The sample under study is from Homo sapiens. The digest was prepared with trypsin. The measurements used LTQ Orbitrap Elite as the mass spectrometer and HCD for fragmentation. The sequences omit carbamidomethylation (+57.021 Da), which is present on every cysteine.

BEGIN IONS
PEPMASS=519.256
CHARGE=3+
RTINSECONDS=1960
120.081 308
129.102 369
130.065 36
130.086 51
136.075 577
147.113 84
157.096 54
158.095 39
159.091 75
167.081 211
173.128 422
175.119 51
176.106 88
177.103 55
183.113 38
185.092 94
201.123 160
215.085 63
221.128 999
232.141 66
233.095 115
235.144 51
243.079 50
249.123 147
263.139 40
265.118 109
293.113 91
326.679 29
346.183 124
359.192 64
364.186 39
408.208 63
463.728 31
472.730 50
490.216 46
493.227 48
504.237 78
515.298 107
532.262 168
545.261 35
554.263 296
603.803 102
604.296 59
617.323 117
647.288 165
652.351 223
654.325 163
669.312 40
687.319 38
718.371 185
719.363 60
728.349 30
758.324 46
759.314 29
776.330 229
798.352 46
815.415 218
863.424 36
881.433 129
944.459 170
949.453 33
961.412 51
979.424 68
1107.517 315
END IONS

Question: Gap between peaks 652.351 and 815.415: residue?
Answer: It works out to 163.064, which fits tyrosine (Y) (residue mass 163.063).

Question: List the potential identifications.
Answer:
* TFTVYEYHRPDK (0.99)

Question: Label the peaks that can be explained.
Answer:
y1 147.11
y3 359.19
y4 515.30
y5 652.35
y5^2 326.68
y6 815.42
y6^2 408.21
y7 944.46
y7^2 472.73
y8 1107.52
y8^2 554.26
y9^2 603.80
y10^2 654.33
b2 249.12
y1-H2O 129.10
y1-NH3 130.09
y7-H2O^2 463.73
y8-H2O^2 545.26
a2 221.13
int(TV-CO) 173.13
int(TV-H2O) 183.11
int(TV) 201.12
int(VY-CO) 235.14
int(VY) 263.14
int(YE-CO) 265.12
int(YE) 293.11
int(TVY) 364.19
int(TVYE) 493.23
imm F 120.08
imm Y 136.08

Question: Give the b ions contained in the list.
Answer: b2.

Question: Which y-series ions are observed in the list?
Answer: y1, y3, y4, y5, y6, y7, y8, y9 and y10.